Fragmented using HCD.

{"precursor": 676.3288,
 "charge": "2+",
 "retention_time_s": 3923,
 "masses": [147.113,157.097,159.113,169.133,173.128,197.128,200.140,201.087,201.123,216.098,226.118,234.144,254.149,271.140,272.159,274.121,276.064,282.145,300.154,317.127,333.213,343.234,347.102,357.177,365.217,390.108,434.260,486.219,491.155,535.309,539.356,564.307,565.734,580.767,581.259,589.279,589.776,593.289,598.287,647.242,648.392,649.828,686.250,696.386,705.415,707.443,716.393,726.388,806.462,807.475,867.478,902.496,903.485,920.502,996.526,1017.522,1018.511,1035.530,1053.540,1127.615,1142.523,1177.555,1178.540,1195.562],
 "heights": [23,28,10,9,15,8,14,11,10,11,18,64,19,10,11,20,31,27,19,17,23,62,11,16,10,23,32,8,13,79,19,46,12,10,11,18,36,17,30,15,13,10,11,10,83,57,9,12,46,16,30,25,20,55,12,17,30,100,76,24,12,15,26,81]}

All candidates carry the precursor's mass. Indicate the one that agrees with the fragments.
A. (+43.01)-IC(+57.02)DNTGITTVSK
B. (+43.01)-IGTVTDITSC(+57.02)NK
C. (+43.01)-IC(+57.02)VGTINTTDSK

Option A. b and y ions matched to peaks: 15 for A, 4 for B and 7 for C.

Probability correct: 99%
Identified fragments: 147.113 -> y1, 157.097 -> b1, 173.128 -> int. TV-CO, 201.123 -> int. TV, 216.098 -> int. NT, 234.144 -> y2, 254.149 -> int. TGI-H2O, 272.159 -> int. TGI, 276.064 -> int. C(+57.02)D, 317.127 -> b2, 333.213 -> y3, 390.108 -> int. C(+57.02)DN, 434.260 -> y4, 491.155 -> int. C(+57.02)DNT, 535.309 -> y5, 589.279 -> y11-H2O^2, 589.776 -> y11-NH3^2, 598.287 -> y11^2, 647.242 -> b5, 648.392 -> y6, 686.250 -> b6-H2O, 705.415 -> y7, 806.462 -> y8, 902.496 -> y9-H2O, 903.485 -> y9-NH3, 920.502 -> y9, 1017.522 -> y10-H2O, 1018.511 -> y10-NH3, 1035.530 -> y10, 1177.555 -> y11-H2O, 1178.540 -> y11-NH3, 1195.562 -> y11